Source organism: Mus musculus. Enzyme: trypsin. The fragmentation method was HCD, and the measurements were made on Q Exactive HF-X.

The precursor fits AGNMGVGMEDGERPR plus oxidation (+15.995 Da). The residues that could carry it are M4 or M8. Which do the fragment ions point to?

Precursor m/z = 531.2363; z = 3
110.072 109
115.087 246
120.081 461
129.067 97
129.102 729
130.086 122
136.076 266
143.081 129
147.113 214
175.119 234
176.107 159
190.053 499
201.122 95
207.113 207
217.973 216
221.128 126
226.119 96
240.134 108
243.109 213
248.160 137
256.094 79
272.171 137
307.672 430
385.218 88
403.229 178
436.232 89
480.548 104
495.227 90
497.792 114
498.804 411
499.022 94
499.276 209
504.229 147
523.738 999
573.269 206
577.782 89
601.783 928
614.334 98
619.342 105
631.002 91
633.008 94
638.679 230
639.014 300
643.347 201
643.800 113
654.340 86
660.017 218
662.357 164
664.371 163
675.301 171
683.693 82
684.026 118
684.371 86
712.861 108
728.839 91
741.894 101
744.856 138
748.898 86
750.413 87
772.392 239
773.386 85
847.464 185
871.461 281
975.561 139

AGNM(+15.99)GVGMEDGERPR, with M4 as the site. Modification at M4 explains y9++ at 523.738, y10++ at 573.269 and y11++ at 601.783; modification at M8 does not.

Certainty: 0.99
Ion assignments: {"b2+": 129.067, "y1+": 175.119, "b3+": 243.109, "y2+": 272.171, "y5++": 307.672, "y8++": 495.227, "y9++": 523.738, "y10++": 573.269, "y11++": 601.783, "y5+": 614.334, "y12++": 675.301}